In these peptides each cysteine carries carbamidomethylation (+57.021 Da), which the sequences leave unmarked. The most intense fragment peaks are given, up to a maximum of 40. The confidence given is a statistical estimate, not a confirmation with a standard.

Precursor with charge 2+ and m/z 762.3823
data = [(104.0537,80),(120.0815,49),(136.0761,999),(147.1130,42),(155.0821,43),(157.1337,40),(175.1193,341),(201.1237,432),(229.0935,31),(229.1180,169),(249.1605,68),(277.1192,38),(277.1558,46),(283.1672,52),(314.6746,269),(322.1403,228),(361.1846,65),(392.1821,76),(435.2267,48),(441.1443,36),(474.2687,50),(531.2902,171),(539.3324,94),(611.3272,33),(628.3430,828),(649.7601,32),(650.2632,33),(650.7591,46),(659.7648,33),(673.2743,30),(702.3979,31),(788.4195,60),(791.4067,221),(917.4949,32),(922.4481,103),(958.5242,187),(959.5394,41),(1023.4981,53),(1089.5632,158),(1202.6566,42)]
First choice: VLSGGSTMYPGIADR - high
Modified residues: none
Formula: C65H106N18O22S
Calculated mass: 1522.7450 Da
Explained intensity: 62%
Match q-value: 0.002
Source protein: Beta-actin-like protein 2 (ACTBL2, Q562R1)
Protein's organism: Homo sapiens
Measured neutral mass: 1522.750 Da
Residues whose order the peaks leave open: V1-S6, A13-D14
Annotation:
ion	m/z
imm M	104.05
imm Y	136.08
int(PG)	155.08
y(1)	175.12
int(LS)	201.12
y(3)	361.18
y(4)	474.27
y(5)	531.29
y(6)	628.34
y(7)	791.41
y(8)	922.45
y(9)	1023.50

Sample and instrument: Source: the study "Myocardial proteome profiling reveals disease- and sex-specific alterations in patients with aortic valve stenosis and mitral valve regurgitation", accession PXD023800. Sample source (organism): Homo sapiens. Experimental condition: run type: pooled QC; method: Q Exactive HF-X, label-free data-dependent acquisition, unfractionated. The protease used was trypsin. Fragmented by HCD.